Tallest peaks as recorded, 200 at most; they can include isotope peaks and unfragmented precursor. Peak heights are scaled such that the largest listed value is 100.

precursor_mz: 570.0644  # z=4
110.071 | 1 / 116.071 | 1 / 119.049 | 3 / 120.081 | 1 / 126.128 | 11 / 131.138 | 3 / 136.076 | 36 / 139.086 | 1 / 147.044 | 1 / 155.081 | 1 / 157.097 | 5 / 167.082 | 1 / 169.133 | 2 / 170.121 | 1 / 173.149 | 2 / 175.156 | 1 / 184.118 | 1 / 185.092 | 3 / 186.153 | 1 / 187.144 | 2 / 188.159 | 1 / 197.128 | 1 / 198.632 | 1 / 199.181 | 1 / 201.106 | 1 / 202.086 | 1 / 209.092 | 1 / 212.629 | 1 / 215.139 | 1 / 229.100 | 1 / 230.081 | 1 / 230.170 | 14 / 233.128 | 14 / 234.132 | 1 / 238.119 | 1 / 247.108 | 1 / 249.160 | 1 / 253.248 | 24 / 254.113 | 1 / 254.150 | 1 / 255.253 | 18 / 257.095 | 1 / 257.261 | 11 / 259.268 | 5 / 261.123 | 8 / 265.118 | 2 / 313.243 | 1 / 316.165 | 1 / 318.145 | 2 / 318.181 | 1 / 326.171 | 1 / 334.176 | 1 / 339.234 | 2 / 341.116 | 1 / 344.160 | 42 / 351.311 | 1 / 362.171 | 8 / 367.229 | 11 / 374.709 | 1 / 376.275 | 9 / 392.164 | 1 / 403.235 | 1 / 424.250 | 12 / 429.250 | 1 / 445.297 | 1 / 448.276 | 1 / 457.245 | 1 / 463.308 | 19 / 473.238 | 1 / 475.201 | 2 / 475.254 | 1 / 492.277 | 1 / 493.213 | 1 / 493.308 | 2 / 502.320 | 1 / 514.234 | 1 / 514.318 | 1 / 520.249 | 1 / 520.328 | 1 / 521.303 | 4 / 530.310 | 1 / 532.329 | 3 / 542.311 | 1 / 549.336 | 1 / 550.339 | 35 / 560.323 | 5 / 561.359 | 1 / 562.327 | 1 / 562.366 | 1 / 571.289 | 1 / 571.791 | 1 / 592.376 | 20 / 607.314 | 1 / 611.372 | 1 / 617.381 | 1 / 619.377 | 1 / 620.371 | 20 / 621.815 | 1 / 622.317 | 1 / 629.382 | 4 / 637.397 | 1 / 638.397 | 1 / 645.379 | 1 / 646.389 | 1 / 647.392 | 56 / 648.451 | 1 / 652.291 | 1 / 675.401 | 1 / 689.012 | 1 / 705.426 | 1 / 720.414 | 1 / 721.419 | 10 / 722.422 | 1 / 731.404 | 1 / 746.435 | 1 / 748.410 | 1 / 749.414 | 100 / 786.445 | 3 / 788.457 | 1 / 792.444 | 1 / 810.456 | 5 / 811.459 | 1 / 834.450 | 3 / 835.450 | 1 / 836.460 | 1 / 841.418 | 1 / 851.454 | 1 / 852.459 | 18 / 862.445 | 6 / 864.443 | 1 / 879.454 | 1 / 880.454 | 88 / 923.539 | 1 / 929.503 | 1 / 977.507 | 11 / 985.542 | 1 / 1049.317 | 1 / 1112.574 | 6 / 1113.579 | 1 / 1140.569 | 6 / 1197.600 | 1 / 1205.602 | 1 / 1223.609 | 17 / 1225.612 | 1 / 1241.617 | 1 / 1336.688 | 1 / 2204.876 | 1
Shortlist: {"(tmt)-HGPVEMPYTLLYPSSK(tmt)": "99%"}
Molecular formula: C100[13C]8H167N21[15N]2O28S | Precursor mass error: +0.2 ppm | Bonds covered: 15 of 15 | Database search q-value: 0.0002 | Precursor neutral mass: 2276.228 Da
Identified fragments:
mz,ion
749.414,b(5)
880.454,b(6)
647.392,y(4)
344.160,internal PYT-18
136.076,imm Y
550.339,y(3)
592.376,a(4)
620.371,b(4)
463.308,y(2)
852.459,a(6)
1223.609,b(9)-18
230.170,intact tag
233.128,internal PY-28
424.250,b(2)
367.229,b(1)
126.128,reporter
977.507,b(7)
721.419,a(5)
376.275,y(1)
261.123,internal PY
362.171,internal PYT
862.445,b(6)-18
1112.574,a(8)
1140.569,b(8)
157.097,internal PS-28
810.456,y(5)
521.303,b(3)
629.382,y(4)-18
131.138,reporter
532.329,y(3)-18
185.092,internal PS
339.234,a(1)
265.118,internal YT
187.144,internal TL-28
169.133,internal PV-28
493.308,a(3)
1241.617,b(9)
212.629,b(2)^2
247.108,internal YT-18
215.139,internal TL
445.297,y(2)-18
167.082,internal PS-18
475.254,internal PYTL
731.404,b(5)-18
923.539,y(6)
392.164,internal MPY
184.118,b(1)^2
155.081,internal GP
197.128,internal PV
110.071,imm H
234.132,internal PY-28 M+1
254.150,internal GPV
326.171,internal PVE
201.106,internal MP-28
229.100,internal MP
1336.688,b(10)-18
493.213,internal MPYT
792.444,y(5)-18
811.459,y(5) M+1
722.422,a(5) M+1
1113.579,a(8) M+1

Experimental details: Species: Lathyrus oleraceus subsp. oleraceus. Conditions of this sample: material: seed protein isolate. The protease used was trypsin. The instrument was Q Exactive.